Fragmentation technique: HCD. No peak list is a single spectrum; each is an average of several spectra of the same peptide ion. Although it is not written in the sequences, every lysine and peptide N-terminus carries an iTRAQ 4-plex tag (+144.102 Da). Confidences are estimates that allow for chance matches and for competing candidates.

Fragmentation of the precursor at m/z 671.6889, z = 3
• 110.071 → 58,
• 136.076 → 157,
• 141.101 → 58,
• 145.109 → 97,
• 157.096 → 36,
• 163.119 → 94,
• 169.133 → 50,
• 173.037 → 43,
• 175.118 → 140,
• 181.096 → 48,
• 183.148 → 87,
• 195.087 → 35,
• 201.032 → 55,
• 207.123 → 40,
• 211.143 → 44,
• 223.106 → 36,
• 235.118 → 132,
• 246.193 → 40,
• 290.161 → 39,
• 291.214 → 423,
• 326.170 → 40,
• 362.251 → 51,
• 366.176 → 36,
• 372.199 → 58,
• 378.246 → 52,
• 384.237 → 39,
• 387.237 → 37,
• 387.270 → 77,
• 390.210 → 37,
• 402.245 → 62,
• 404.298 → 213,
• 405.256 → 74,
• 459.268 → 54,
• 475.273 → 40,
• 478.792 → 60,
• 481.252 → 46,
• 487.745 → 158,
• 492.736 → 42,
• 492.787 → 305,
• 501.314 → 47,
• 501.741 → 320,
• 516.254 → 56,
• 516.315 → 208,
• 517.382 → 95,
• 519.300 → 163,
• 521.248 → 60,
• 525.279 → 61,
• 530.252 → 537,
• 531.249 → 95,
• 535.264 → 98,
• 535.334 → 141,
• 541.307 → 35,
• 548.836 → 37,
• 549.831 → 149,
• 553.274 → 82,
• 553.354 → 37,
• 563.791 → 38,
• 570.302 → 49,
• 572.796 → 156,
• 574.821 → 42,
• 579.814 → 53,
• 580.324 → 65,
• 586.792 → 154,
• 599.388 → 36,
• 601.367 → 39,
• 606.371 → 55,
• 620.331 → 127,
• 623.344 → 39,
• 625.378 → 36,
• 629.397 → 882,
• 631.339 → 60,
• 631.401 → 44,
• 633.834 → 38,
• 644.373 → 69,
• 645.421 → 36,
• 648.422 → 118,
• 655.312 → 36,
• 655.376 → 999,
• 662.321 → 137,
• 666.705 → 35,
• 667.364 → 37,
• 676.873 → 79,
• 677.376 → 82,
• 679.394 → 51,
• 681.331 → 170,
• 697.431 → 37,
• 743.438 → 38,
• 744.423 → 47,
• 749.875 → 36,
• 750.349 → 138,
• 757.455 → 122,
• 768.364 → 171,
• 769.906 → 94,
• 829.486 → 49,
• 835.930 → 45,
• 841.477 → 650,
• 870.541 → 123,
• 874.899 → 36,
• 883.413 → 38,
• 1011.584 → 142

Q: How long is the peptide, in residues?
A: It has 17 residues.

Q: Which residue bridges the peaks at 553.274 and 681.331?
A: Here the gap is 128.057, a match for glutamine (Q) with its residue mass of 128.059.

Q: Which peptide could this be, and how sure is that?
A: GTSYQSPHGIPIDLLDR
Confidence: 0.99

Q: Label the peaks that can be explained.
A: 175.12 y1, 516.32 y4, 631.34 y5, 744.42 y6, 841.48 y7, 1011.58 y9, 574.82 y10^2, 623.34 y11^2, 390.21 b3, 553.27 b4, 681.33 b5, 768.36 b6, 501.74 b8^2, 530.25 b9^2, 586.79 b10^2, 372.20 b3-H2O, 535.26 b4-H2O, 750.35 b6-H2O, 492.74 b8-H2O^2, 521.25 b9-H2O^2, 525.28 a4, 326.17 internal-PID, 667.36 internal-PIDLLD, 110.07 immonium H, 136.08 immonium Y, 145.11 tag ion

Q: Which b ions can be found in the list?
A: b3, b4, b5, b6, b8, b9 and b10.

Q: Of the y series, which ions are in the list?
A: y1, y4, y5, y6, y7, y9, y10 and y11.

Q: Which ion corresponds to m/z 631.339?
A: The ion y5 gives the peak at m/z 631.339; it corresponds to the last 5 residues (DLLDR), charge 1+.